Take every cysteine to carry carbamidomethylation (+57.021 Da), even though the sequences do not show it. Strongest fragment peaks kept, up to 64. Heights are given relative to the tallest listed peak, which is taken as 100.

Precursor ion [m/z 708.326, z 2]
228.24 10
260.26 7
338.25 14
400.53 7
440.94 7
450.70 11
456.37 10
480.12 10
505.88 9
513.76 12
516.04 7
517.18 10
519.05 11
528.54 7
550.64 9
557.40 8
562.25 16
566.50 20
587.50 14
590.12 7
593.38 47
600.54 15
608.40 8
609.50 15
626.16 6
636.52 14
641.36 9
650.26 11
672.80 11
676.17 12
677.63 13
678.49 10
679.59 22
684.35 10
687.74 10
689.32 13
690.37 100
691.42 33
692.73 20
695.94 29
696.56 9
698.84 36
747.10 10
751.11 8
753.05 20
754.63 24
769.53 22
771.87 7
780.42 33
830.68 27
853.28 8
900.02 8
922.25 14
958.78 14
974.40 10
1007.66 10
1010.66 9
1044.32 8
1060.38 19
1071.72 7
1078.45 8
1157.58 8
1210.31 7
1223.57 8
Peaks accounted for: y2 at 338.25, y5 at 608.40, y6 at 679.59, y7 at 780.42, y9 at 1010.66, y9^2 at 505.88, y10 at 1157.58, b5 at 636.52, b9 at 1007.66, b10 at 1078.45, b11-H2O at 1223.57, prec-H2O^2 at 698.84
Leading candidate: EEFTETAAQAYR
Confidence: almost certain, 99%
Close rivals: none close
Mods: none
Elemental formula: C61H90N16O23
Backbone bonds with an ion: 7 of 11
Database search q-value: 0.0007
Observed mass: 1414.637 Da
Order taken from the database: T4-E5, A8-Q9, Y11-R12

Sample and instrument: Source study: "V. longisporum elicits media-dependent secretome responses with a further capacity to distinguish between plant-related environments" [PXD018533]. Sample organism: Verticillium longisporum. The study compares the secreted proteins (exoproteome) of the vascular plant pathogen Verticillium longisporum grown in different media, including non-plant media, pectin-rich simulated xylem medium and xylem sap extracted from Brassica napus. Pre-grown mycelium was shifted into each medium for four days, and supernatant proteins were analysed by gel-based label-free LC-MS/MS. Peptides were generated by digestion with trypsin. Peptides were fragmented with CID and the spectra were recorded on LTQ Orbitrap Velos. Low-resolution MS/MS; allow 0.5 m/z on fragment masses.